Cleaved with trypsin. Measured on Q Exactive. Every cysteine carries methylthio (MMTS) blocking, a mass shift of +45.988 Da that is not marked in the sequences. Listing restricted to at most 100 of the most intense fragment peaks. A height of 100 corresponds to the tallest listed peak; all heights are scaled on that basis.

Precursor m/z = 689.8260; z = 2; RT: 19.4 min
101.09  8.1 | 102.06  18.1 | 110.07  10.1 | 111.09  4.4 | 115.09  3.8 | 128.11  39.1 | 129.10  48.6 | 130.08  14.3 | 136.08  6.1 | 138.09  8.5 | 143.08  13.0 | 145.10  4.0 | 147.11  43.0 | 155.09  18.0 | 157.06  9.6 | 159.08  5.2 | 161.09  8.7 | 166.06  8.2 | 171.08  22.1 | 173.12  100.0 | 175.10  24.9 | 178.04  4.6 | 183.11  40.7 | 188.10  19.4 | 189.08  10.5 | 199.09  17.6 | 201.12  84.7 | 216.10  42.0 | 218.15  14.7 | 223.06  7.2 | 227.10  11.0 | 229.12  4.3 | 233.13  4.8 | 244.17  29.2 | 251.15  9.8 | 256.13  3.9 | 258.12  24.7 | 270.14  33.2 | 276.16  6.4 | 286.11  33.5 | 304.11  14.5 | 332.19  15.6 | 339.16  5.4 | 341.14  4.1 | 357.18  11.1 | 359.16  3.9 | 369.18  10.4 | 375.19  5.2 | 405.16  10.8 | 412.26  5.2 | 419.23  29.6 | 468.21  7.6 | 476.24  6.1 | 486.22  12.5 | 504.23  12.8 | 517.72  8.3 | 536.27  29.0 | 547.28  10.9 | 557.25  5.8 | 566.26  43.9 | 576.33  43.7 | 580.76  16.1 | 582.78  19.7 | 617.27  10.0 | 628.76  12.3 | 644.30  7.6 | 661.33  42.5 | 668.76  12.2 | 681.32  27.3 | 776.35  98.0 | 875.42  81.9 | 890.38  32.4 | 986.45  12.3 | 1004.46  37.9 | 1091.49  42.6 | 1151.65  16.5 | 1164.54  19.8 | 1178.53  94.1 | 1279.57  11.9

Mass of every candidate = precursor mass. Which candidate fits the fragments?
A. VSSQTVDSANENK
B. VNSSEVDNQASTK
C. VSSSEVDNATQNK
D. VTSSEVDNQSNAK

Answer: D
Matches among the b and y ions: 2 for A, 1 for B, 1 for C and 13 for D.

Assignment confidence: confident, 99%
Marked peaks: 776.35 y7+, 1178.53 y11+, 875.42 y8+, 1091.49 y10+, 661.33 y6+, 1004.46 y9+, 270.14 b3-H2O+, 419.23 y4+, 681.32 parent-NH3++, 102.06 imm(E), 580.76 y11-H2O++, 332.19 y3+, 218.15 y2+, 304.11 internal-SSE, 504.23 b5+, 486.22 b5-H2O+, 986.45 y9-H2O+, 1279.57 y12+, 357.18 b4-H2O+, 547.28 y5+, 405.16 internal-TSSE, 644.30 y6-NH3+, 476.24 a5+, 375.19 b4+